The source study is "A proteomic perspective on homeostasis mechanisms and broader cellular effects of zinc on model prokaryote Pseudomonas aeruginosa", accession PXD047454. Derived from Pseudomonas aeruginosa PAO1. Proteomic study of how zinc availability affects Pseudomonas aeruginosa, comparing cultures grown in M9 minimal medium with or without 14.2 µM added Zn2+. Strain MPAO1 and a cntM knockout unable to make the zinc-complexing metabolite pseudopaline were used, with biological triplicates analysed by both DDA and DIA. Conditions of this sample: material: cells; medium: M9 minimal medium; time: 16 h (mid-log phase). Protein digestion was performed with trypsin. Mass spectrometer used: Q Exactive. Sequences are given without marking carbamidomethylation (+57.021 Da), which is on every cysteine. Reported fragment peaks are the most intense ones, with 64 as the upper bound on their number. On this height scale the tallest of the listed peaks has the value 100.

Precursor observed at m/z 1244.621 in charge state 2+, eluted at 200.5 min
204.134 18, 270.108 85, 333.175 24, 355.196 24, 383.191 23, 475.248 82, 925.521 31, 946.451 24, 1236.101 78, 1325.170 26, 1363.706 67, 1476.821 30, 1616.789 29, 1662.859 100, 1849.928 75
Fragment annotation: 204.134 is y2 | 270.108 is b3 | 333.175 is y3 | 355.196 is a4 | 383.191 is b4 | 475.248 is y5 | 1236.101 is precursor-NH3 2+ | 1363.706 is y14 | 1662.859 is y17
Best candidate: GPDIQEWGELGLLADLNAVAAEGK and a sodium ion in place of a proton (+21.982 Da), position not fixed by the fragments, probability 40%
Neutral mass: 2487.227 Da